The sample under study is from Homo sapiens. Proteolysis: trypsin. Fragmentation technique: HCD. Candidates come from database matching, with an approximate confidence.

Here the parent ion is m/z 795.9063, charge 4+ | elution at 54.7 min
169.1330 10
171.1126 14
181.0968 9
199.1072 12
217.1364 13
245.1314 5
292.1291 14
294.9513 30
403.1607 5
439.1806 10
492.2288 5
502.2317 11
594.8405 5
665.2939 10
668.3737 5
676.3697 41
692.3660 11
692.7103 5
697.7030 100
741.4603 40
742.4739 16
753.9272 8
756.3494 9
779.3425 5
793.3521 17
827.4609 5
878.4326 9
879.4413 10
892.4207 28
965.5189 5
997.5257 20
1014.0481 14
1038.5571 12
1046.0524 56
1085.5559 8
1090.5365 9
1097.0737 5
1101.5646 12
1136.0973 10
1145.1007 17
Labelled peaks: [(171.1126, "internal AV"), (181.0968, "internal PT-H2O"), (199.1072, "internal PT"), (217.1364, "a2"), (245.1314, "b2"), (292.1291, "internal QY"), (439.1806, "internal PPED"), (502.2317, "b4"), (594.8405, "y11++"), (665.2939, "b5"), (668.3737, "y12++"), (697.7030, "y19+++"), (741.4603, "y7"), (793.3521, "b6"), (892.4207, "b7"), (965.5189, "y18-CH4SO++"), (997.5257, "y18++"), (1014.0481, "y19-CH4SO++"), (1046.0524, "y19++"), (1136.0973, "y21-H2O++"), (1145.1007, "y21++")]
Likeliest peptide: LMEQYQVPTPPEDFAVFATM[+15.9949]KPSIVAVR
Certainty: 90%
Not ruled out: none
Mods: oxidation on M20
Chemical formula: C145H226N34O42S2
Theoretical neutral mass: 3179.6035 Da
Precursor error: -2.3 ppm
Matched intensity: 66%
Cleavages seen: 10 of 27
Protein: Dynein axonemal heavy chain 6 (DNAH6, Q9C0G6)
Protein positions: 760-787
Residues whose order the peaks leave open: L1-M2, E3-Q4, P8-T9, P11-V16, A18-K21, P22-R28